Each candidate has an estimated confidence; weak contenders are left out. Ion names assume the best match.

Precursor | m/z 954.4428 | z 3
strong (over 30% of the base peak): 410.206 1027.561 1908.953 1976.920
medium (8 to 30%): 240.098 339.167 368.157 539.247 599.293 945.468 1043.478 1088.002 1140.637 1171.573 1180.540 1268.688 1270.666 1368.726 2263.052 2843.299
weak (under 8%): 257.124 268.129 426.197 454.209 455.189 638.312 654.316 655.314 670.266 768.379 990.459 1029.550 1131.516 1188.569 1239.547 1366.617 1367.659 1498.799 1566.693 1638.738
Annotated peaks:
y4: 599.29
y8: 1043.48
y9: 1180.54
y10: 1366.62
y12: 1566.69
y16: 1976.92
y18++: 1088.00
y19++: 1131.52
b2: 257.12
b20: 2263.05
b2-NH3: 240.10
b3-NH3: 368.16
b4-H2O: 454.21
b4-NH3: 455.19
Potential peptides: {"QQQSQSPTPEIAAEWHSLEDFYNR": "90%"}
Calculated mass: 2860.3052 Da
Intensity explained: 30%
Backbone bonds with an ion: 9 of 23
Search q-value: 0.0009
From protein: 26S proteasome non-ATPase regulatory subunit 13 (psmd13, Q7ZU69)
Location: 10-33
Observed mass: 2860.307 Da

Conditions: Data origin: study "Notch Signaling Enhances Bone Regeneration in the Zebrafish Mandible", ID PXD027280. Origin (species): Danio rerio. Sample details: material: regenerating mandible tissue. Digestion: trypsin. The peptides were measured on Q Exactive HF. Charge deconvolution was applied to those fragments whose charge was readable.